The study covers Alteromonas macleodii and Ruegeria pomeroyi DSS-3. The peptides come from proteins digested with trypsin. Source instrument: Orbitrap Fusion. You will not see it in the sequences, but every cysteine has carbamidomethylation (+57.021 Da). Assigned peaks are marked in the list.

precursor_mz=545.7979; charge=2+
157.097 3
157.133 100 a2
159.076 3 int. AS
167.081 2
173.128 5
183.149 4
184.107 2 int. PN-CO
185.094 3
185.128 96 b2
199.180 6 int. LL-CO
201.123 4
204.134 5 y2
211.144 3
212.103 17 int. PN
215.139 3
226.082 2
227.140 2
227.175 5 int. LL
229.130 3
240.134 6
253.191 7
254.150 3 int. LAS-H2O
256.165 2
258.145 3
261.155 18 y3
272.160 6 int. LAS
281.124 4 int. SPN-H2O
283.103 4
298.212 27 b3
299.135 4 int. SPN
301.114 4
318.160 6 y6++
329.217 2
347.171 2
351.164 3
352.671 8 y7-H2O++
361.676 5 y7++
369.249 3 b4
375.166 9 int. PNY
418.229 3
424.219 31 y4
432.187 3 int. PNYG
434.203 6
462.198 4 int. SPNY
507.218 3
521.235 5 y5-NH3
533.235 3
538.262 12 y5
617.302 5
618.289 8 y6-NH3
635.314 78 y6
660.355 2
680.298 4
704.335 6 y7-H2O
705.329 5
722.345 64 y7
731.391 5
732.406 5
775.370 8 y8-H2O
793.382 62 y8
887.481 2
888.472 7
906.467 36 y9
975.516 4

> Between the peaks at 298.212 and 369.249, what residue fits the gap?
For a gap of 71.037, the match is alanine (A), with residue mass 71.037.

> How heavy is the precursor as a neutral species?
Take the m/z, subtract 1.00728, multiply what remains by 2, and you get 1089.581 Da.

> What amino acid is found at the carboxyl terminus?
Lysine, written K.

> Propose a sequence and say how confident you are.
ALLASPNYGGK 99%
Another precursor seems to contribute: LSGVALEAAEK, charge 2, m/z 544.30; its peaks: 201.12 is b2 | 258.15 is b3 | 418.23 is y4 | 660.36 is y6 | 731.39 is y7 | 887.48 is y9